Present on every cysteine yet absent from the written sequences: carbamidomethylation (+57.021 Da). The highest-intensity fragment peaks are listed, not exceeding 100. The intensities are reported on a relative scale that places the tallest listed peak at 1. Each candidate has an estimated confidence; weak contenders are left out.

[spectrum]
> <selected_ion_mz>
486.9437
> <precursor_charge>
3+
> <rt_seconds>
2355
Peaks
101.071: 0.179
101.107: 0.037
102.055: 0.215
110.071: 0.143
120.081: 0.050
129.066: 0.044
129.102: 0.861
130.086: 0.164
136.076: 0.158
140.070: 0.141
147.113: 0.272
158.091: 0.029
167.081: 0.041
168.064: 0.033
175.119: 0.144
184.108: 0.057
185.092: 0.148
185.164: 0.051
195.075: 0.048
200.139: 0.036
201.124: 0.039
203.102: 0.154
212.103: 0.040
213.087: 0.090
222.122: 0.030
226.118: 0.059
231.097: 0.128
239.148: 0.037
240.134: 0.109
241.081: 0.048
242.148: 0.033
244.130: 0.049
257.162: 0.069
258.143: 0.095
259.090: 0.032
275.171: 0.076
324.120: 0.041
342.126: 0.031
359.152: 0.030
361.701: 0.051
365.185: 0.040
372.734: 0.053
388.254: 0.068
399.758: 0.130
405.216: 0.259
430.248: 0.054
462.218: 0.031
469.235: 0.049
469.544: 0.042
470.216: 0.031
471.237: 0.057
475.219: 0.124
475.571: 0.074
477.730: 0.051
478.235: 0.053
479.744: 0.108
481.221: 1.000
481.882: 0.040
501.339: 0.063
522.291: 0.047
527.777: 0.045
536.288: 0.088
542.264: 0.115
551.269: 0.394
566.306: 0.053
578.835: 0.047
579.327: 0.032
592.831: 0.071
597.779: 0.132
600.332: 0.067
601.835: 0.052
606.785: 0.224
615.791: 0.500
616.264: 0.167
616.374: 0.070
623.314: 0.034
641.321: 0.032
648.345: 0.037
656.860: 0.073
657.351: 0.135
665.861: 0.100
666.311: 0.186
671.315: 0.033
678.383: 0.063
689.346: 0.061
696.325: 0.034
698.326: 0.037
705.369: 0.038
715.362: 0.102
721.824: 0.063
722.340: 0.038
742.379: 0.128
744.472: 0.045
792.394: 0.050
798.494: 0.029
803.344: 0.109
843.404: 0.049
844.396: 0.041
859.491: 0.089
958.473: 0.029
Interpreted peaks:
  147.113 y1 +K
  275.171 y2 +Q
  388.254 y3 +I
  501.339 y4 +I
  616.374 y5 +D
  372.734 y6++ +K
  859.491 y7 +D
  430.248 y7++
  601.835 y10++ +ETL
  665.861 y11++ +Q
  257.162 b2 +KQ
  244.130 b4++ +ET
  600.332 b5 +L
  715.362 b6 +D
  958.473 b8 +KD
  479.744 b8++
  536.288 b9++ +I
  592.831 b10++ +I
  656.860 b11++ +Q
  129.102 y1-H2O
  130.086 y1-NH3
  258.143 y2-NH3
  657.351 y11-NH3++
  239.148 b2-H2O
  240.134 b2-NH3
  120.081 b2-H2O++
  185.092 b3-NH3++
  469.235 b4-H2O
  698.326 b6-NH3
  471.237 b8-NH3++
  527.777 b9-NH3++
  648.345 b11-NH3++
  101.107 a1
  101.071 Q immonium
  102.055 E immonium
Hits: {"KQETLDKDIIQK": 0.50, "KQETIDKDIIQK": 0.50}
I/L variants: identical fragment masses.
Observed mass: 1457.809 Da

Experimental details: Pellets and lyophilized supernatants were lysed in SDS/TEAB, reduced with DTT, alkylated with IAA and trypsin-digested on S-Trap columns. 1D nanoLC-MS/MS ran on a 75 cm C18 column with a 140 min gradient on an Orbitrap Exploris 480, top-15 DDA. Protease for the digest: trypsin. The instrument in this experiment was Orbitrap Exploris 480; ions were fragmented by HCD.